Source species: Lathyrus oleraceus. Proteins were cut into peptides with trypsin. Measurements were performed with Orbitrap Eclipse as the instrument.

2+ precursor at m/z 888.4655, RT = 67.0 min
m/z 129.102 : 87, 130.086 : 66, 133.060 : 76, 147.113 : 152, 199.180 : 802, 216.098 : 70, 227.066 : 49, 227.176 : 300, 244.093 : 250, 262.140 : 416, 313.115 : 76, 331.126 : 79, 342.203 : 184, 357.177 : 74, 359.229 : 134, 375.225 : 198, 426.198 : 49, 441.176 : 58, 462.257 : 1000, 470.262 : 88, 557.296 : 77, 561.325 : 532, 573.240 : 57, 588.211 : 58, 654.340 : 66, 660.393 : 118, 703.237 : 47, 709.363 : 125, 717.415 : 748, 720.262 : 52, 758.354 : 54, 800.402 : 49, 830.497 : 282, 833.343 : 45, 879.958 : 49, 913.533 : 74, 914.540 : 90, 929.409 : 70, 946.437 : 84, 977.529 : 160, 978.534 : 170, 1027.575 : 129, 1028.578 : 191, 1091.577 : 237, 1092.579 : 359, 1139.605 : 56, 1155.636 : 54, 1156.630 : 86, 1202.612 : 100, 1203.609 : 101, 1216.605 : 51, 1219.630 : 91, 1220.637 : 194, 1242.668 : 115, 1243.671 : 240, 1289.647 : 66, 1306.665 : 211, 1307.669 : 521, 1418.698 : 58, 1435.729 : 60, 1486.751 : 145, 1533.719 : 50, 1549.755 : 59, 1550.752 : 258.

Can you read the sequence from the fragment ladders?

Taking the precursor at m/z 888.4655 with its charge of 2+, we get a neutral mass of 1774.916 Da.

Here is the y series, read from the C-terminus and starting from water plus a proton (19.018):
y1 147.113: +128.095 = K
y2 262.140: +115.027 = D
y3 375.225: +113.085 = L/I
y4 462.257: +87.032 = S
y5 561.325: +99.068 = V
y6 660.393: +99.068 = V
y7 717.415: +57.022 = G
y8 830.497: +113.082 = L/I
y9 977.529: +147.032 = M(+15.99)
y10 1091.577: +114.048 = N
y11 1219.630: +128.053 = Q
y12 1306.665: +87.035 = S
y14 1549.755: +243.090 = a gap, perhaps D + Q, or E + N, or G + W
Mass difference, last y ion to MH+: 226.17 = maybe L/I + L/I

b ions read from the N-terminal end; the starting point is a proton (1.007):
b2 227.176: +226.169 = maybe L/I + L/I
b3 342.203: +115.027 = D
b4 470.262: +128.059 = Q
b5 557.296: +87.034 = S
b? 946.437: +389.141 = a stretch that the mass alone does not identify

Sequence with mass gaps: (226.169 Da)DQSQNM(+15.99)LGVVSLDK. Read L as L or I.

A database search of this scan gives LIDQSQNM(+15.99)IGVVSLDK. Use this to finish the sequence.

LI accounts for the 226.169 gap (calc. 226.168).
Calculated mass 1774.914 Da; observed 1774.916 Da.

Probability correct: 99%
Peaks accounted for: 129.102 [y1-H2O], 130.086 [y1-NH3], 147.113 [y1], 199.180 [a2], 216.098 [QS internal], 227.176 [b2], 244.093 [DQ internal], 262.140 [y2], 313.115 [DQS-H2O internal], 331.126 [DQS internal], 342.203 [b3], 357.177 [IDQ internal], 375.225 [y3], 462.257 [y4], 470.262 [b4], 557.296 [b5], 561.325 [y5], 660.393 [y6], 717.415 [y7], 830.497 [y8], 879.958 [parent-NH3++], 913.533 [y9-CH4SO], 929.409 [b8-NH3], 946.437 [b8], 977.529 [y9], 978.534 [y9 M+1], 1027.575 [y10-CH4SO], 1091.577 [y10], 1155.636 [y11-CH4SO], 1202.612 [y11-NH3], 1203.609 [y11-NH3 M+1], 1219.630 [y11], 1242.668 [y12-CH4SO], 1289.647 [y12-NH3], 1306.665 [y12], 1549.755 [y14]